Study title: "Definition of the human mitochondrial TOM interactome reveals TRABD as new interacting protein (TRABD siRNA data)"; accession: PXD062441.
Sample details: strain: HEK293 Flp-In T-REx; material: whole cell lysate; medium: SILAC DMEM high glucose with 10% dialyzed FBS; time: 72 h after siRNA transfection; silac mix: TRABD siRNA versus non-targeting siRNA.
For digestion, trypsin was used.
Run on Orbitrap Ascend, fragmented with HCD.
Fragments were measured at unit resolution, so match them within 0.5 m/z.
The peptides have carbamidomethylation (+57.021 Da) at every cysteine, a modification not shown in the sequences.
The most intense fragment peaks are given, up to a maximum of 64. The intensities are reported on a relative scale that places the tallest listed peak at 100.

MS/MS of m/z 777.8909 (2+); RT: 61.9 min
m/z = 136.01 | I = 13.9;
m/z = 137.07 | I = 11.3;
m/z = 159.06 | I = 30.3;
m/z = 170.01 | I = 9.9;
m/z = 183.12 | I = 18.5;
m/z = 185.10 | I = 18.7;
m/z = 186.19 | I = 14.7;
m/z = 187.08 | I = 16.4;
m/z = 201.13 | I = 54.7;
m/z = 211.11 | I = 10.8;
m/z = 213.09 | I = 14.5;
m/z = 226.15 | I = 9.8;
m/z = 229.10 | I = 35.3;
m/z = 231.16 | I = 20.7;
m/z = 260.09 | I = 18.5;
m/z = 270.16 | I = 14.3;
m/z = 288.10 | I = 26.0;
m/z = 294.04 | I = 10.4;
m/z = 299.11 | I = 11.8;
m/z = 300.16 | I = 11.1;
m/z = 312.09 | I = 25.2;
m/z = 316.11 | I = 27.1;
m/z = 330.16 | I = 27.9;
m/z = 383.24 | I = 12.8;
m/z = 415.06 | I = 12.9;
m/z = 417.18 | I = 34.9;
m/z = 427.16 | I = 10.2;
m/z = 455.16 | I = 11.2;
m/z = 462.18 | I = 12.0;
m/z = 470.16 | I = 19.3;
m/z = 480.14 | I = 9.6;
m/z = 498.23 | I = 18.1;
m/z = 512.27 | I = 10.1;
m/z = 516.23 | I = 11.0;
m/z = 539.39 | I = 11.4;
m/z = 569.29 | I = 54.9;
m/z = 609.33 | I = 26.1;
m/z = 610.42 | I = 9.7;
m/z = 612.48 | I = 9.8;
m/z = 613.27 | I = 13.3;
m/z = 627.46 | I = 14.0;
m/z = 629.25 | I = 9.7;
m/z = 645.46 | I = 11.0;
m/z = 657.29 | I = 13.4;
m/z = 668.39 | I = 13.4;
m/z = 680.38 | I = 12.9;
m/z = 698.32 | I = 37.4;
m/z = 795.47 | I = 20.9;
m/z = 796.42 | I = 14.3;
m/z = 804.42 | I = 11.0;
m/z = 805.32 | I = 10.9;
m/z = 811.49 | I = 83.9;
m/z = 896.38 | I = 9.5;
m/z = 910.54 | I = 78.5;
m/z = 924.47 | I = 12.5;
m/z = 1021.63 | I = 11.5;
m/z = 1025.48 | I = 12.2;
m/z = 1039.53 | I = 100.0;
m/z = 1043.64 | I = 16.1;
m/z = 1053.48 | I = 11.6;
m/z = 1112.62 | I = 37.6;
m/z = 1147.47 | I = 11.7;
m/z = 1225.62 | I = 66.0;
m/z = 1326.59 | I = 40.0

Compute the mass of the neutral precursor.
Multiplying (m/z − 1.00728) by 2 gives a neutral mass of 1553.767 Da.

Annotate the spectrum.
- y(9)+, 1039.53
- y(7)+, 811.49
- y(8)+, 910.54
- y(10)+, 1225.62
- y(5)+, 569.29
- a(2)+, 201.13
- y(11)+, 1326.59
- y(6)+, 698.32
- b(2)+, 229.10
- immonium W, 159.06
- b(3)+, 330.16
- b(3)-H2O+, 312.09
- b(4)-H2O+, 498.23
- b(9)+, 1043.64
- y(10)++, 613.27
- y(3)+, 383.24
- b(9)-H2O+, 1025.48
- b(4)+, 516.23
- b(2)-H2O+, 211.11
- y(4)+, 512.27

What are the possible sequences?
EVTWEVLEGEVEK[Label:13C(6)15N(2)]
Conf.: 0.99
Other candidates: none

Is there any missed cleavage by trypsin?
None were missed.

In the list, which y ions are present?
y3, y4, y5, y6, y7, y8, y9, y10 and y11.

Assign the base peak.
For m/z 1039.53, the assignment is y(9)+: the last 9 residues (EVLEGEVEK), charge 1+.